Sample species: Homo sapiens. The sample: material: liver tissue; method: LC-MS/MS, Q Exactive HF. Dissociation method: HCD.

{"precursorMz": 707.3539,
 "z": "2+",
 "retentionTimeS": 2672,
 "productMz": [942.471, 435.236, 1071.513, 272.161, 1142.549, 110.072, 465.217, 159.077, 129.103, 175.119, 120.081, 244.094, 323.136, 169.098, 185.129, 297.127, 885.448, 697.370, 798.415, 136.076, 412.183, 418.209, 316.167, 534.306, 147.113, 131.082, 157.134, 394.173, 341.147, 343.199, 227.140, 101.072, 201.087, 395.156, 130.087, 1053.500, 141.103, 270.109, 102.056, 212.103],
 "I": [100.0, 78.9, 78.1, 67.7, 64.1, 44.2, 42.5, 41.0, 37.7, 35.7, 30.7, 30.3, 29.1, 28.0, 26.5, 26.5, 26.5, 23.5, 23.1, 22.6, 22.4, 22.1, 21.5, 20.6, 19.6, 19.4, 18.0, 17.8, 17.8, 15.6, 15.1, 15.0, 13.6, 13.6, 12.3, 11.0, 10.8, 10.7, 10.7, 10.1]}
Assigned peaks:
ion	m/z
y8	942.471
y3	435.236
y9	1071.513
b3	272.161
y10	1142.549
b2	159.077
y1	175.119
internal-AL	185.129
y7	885.448
y5	697.370
y6	798.415
imm(Y)	136.076
y3-NH3	418.209
y4	534.306
a2	131.082
internal-AL-CO	157.134
b4	343.199
internal-AE	201.087
y9-H2O	1053.500
imm(E)	102.056
Peptide: SALAEGSTYVPYR (confidence 99%)
Formula: C63H96N16O21
Monoisotopic mass: 1412.6936 Da
Error: -0.2 ppm
Intensity explained: 61%
Bond coverage: 10 of 12
Protein match: Kinesin-1 heavy chain (KIF5B, P33176)
Residues: 266-278
Organism: Homo sapiens